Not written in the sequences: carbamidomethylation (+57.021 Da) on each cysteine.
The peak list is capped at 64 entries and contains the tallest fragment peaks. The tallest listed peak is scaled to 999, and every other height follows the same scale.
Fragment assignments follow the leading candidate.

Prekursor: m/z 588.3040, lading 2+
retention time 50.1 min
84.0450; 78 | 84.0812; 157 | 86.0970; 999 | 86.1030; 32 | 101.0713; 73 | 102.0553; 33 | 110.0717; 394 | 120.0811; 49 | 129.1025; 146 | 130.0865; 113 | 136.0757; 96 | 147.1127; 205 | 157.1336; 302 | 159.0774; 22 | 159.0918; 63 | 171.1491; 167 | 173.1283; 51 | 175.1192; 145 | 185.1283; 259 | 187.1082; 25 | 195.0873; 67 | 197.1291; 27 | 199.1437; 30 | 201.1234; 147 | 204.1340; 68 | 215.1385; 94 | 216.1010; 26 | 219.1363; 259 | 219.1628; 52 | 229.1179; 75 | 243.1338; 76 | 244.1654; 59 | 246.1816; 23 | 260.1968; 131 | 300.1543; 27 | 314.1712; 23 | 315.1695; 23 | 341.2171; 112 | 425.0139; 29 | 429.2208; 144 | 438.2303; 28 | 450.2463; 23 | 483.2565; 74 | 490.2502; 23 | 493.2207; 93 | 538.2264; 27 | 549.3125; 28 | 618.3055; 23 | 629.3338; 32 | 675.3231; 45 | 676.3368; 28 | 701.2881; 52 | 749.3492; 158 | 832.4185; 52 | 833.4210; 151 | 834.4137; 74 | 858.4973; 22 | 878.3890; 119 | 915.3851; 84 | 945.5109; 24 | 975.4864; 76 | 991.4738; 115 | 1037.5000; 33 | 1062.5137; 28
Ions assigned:
- immonium L/I, 86.10
- a2, 157.13
- b2, 185.13
- y1, 147.11
- y6, 749.35
- immonium K-NH3, 84.08
- y1-H2O, 129.10
- y7, 878.39
- y8, 991.47
- y1-NH3, 130.09
- immonium E-H2O, 84.05
- immonium Q, 101.07
- immonium E, 102.06
- y9, 1062.51
- y4, 490.25
- y5, 618.31
- ALE internal, 314.17
- y2, 246.18
Match: LALEMQDEVK (confidence 0.99)
Modifications: none | Elemental formula: C50H86N12O18S | Monoisotopic mass: 1174.5904 Da | Matched intensity: 46% | Backbone bonds with an ion: 8 of 9 | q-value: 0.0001 | Order taken from the database: D7-E8

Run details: This sample is of Drosophila melanogaster origin. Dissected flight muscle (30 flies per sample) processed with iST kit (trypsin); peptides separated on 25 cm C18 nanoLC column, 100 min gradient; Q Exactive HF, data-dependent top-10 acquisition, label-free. Sample conditions: material: flight muscle. Digestion was done with trypsin. The instrument was Q Exactive HF, and the fragmentation method was HCD.